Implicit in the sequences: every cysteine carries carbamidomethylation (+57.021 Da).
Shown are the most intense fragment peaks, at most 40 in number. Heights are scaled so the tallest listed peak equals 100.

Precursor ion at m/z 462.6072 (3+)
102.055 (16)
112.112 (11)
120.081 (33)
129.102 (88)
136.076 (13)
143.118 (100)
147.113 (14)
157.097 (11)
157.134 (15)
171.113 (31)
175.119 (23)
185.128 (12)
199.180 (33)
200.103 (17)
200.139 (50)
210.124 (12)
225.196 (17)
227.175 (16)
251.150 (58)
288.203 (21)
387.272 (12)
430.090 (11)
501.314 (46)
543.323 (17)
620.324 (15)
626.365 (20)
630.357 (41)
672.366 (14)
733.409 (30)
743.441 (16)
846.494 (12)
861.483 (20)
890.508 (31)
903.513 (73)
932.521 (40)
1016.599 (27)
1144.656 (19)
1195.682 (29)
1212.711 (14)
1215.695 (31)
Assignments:
y(1)+ +K 147.113
y(7)+ 861.483
y(8)+ +A 932.521
y(1)-H2O+ 129.102
b(2)-H2O+ 210.124
a(2)+ 200.139
imm. Y 136.076
Potential peptides: {"NILIASTYIHLK": "90%"}
Mods: none
Calculated monoisotopic mass: 1384.8078 Da
Error: -5.8 ppm
Intensity explained: 21%
Bond coverage: 3 of 11
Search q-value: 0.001
Measured neutral mass: 1384.800 Da
Order not shown by the fragments: N1-I4, S6-L11

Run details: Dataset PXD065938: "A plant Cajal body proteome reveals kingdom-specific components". Source organism: Nicotiana benthamiana. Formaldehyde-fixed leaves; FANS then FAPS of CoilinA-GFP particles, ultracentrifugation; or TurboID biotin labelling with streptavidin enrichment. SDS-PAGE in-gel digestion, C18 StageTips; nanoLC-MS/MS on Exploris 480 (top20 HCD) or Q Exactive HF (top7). The sample: material: leaf nuclear fractions and isolated Cajal bodies; extract: fluorescence-activated sorted nuclei and particles, crosslink reversed; method: label-free, Orbitrap Exploris 480, top20 HCD; pooled peak list. Proteins were digested with trypsin. Multiply charged fragments may be listed at their singly charged m/z, since the data were charge-deconvoluted.